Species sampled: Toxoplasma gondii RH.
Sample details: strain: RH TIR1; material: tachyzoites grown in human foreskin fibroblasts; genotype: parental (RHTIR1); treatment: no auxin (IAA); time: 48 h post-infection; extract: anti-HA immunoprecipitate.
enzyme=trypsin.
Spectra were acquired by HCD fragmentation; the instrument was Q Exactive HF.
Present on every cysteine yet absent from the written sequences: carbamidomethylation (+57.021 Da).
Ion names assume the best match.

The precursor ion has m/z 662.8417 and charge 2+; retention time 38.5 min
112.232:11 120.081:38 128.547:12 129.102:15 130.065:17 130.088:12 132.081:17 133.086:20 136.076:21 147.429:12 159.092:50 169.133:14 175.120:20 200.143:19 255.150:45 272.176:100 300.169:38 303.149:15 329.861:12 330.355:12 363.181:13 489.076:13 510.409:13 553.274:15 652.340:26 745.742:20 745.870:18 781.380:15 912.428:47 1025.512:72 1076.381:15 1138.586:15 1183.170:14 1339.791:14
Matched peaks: 175.120 = y1 +R, 553.274 = y4 +YSQ, 652.340 = y5 +V, 781.380 = y6 +E, 912.428 = y7 +M, 1025.512 = y8 +L, 1138.586 = y9 +L, 300.169 = b2 +WL, 272.176 = a2, 136.076 = imm Y, 159.092 = imm W
Call: WLLMEVYSQR
Match confidence: 99%
PTMs: none; Chemical formula: C61H93N15O16S; Bonds covered: 7 of 9; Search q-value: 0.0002; Observed mass: 1323.669 Da; Cleavage: one end was not made by the enzyme; Residues the ladder does not order: Y7-Q9